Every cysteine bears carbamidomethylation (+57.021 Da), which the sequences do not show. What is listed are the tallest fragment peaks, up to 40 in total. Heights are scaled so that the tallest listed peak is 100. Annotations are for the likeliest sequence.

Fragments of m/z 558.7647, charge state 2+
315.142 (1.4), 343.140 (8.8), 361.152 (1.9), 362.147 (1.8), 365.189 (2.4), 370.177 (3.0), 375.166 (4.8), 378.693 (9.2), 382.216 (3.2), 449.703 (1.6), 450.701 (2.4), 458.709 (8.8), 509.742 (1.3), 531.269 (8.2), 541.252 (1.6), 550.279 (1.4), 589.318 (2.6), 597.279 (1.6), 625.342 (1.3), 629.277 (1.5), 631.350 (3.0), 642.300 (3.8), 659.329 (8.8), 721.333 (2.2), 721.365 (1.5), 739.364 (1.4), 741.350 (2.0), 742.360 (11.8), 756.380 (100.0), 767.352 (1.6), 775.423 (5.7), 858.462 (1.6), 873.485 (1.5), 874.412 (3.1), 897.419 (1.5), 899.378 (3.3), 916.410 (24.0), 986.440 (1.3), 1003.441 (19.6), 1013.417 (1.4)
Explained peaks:
y3 375.166
y4 531.269
y5 659.329
y6 756.380
y6++ 378.693
y7 916.410
y7++ 458.709
y8 1003.441
b3 361.152
b6 742.360
y5-NH3 642.300
y6-NH3++ 370.177
y7-NH3 899.378
b3-H2O 343.140
internal-PQR 382.216
Possible peptides:
  LSCPQRPQM	0.99
PTMs: only the fixed ones | Explained intensity: 82% | Backbone bonds with an ion: 6 of 8 | Source protein: Mucin-6 (MUC6, Q6W4X9) | Position in protein: 751-759 | Taxon: Homo sapiens | Observed mass: 1115.515 Da | Order taken from the database: P7-M9

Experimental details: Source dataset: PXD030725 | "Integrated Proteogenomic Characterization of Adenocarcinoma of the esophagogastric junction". The specimen is from Homo sapiens. The sample: material: esophagogastric junction tissue. Proteins were digested with trypsin. Data acquired on autoflex.